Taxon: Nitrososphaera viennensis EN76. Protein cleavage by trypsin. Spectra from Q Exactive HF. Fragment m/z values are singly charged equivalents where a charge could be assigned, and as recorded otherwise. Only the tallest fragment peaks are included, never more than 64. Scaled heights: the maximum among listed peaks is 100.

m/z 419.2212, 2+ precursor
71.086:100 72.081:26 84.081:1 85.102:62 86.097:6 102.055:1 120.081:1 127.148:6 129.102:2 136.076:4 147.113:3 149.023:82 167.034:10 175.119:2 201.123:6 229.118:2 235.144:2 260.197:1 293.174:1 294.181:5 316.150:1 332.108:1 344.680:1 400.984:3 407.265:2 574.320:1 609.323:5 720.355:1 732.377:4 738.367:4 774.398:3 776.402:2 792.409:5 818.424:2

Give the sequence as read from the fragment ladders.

Precursor: m/z 419.2212; charge: 2+; neutral mass: 836.428 Da.

Reading the y ions from the C-terminus, with water plus a proton (19.018) as the start:
y1 147.113: +128.095 = K
y2 294.181: +147.068 = F
y3 407.265: +113.084 = L/I
y5 609.323: +202.058 = tentatively A + M, or C + V, or D + S, order unknown
y6 738.367: +129.044 = E
End of the y ladder to MH+: 99.07 = V

b ladder, read from the N-terminal end, beginning with a proton (1.007):
b2 229.118: +228.111 = tentatively D + L/I, or E + V, or M + P, order unknown
b3 316.150: +87.032 = S

Across the two ladders, b 316.150 to the complement of y 407.265: 115.03 = D

Matched peptide: VESDIFK. Calculated mass: 836.428 Da. The steps do not tell L from I, so the letters chosen there are not shown by the ladders.

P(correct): 0.99
Ions assigned: 72.081 imm. V, 84.081 imm. K-NH3, 86.097 imm. L/I, 102.055 imm. E, 120.081 imm. F, 129.102 y1-H2O, 147.113 y1, 201.123 a2, 229.118 b2, 294.181 y2, 316.150 b3, 407.265 y3, 609.323 y5, 720.355 y6-H2O, 738.367 y6